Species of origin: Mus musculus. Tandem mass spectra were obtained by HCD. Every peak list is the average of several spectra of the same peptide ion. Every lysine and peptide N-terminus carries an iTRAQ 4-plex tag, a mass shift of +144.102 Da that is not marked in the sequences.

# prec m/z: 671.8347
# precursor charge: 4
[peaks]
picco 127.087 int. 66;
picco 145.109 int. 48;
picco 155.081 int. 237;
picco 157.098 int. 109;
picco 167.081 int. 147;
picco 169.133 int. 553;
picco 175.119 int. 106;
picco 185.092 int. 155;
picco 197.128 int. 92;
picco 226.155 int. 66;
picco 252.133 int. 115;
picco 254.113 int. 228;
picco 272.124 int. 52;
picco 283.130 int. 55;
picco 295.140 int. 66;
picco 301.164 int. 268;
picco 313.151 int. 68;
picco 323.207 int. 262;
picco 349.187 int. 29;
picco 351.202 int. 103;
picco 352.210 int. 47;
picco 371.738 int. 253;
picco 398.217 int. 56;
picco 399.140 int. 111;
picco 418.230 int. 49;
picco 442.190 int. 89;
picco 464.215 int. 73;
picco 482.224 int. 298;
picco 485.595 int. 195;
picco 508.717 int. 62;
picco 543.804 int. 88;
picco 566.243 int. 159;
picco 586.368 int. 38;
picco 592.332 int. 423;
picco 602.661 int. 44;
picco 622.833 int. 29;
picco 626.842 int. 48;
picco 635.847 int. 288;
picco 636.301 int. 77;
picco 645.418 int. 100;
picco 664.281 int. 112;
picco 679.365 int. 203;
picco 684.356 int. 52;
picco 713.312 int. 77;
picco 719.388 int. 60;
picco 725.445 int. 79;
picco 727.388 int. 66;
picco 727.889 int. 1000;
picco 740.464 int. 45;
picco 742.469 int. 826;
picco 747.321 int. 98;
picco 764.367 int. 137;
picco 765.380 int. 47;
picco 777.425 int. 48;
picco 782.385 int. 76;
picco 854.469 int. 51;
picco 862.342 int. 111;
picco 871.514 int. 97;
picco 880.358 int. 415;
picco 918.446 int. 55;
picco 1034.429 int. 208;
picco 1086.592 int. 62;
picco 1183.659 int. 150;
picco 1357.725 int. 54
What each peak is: 175.119 (y1), 645.418 (y4), 323.207 (y4(2+)), 742.469 (y5), 371.738 (y5(2+)), 871.514 (y6), 1086.592 (y8), 543.804 (y8(2+)), 1183.659 (y9), 592.332 (y9(2+)), 635.847 (y10(2+)), 1357.725 (y11), 679.365 (y11(2+)), 727.889 (y12(2+)), 485.595 (y12(3+)), 777.425 (y13(2+)), 854.469 (y15(2+)), 399.140 (b2), 664.281 (b5), 880.358 (b7), 1034.429 (b9), 725.445 (y5-NH3), 626.842 (y10-H2O(2+)), 301.164 (b2-H3PO4), 398.217 (b3-H3PO4), 747.321 (b6-H2O), 782.385 (b7-H3PO4), 862.342 (b7-H2O), 127.087 (internal PG-CO), 155.081 (internal PG), 157.098 (internal PS-CO), 167.081 (internal PS-H2O), 169.133 (internal PV-CO), 185.092 (internal PS), 197.128 (internal PV), 252.133 (internal PGP), 254.113 (internal PSS-H2O), 272.124 (internal PSS), 295.140 (internal PSQ-H2O), 313.151 (internal PSQ), 351.202 (internal PGPV), 442.190 (internal PSQE), 482.224 (internal PPATD), 636.301 (internal PSQEPP), 145.109 (cleaved tag), 352.210 (internal PGPV isotope)
Assignment: SS[+79.9663]PPATDPGPVPSSPSQEPPTKR, moderate, 70%; else S[+79.9663]SPPATDPGPVPSSPSQEPPTKR, very low, 30%
Source protein: UBX domain-containing protein 1 (Ubxn1, Q922Y1)